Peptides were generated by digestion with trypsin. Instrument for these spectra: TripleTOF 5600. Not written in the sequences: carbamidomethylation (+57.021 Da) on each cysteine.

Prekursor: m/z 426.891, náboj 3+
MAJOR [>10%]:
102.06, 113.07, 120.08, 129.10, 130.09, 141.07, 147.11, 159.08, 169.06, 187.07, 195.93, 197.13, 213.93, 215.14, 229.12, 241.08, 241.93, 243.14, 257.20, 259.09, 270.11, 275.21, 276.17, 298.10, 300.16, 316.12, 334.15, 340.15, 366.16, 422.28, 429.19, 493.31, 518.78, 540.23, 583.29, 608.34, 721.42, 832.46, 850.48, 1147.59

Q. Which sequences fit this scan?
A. LEGEELDAFKK, probability 99%

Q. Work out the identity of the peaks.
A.
imm E: 102.06
imm F: 120.08
y1-NH3: 130.09
y1: 147.11
a2: 215.14
int. LD: 229.12
b2: 243.14
y2-H2O: 257.20
y2: 275.21
int. FK: 276.17
int. EGE-H2O: 298.10
b3: 300.16
int. EGE: 316.12
y3: 422.28
b4: 429.19
y4: 493.31
y9(2+): 518.78
b5-H2O: 540.23
y10(2+): 583.29
y5: 608.34
y6: 721.42
y7-H2O: 832.46
y7: 850.48

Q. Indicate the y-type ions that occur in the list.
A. y1, y2, y3, y4, y5, y6, y7, y9 and y10.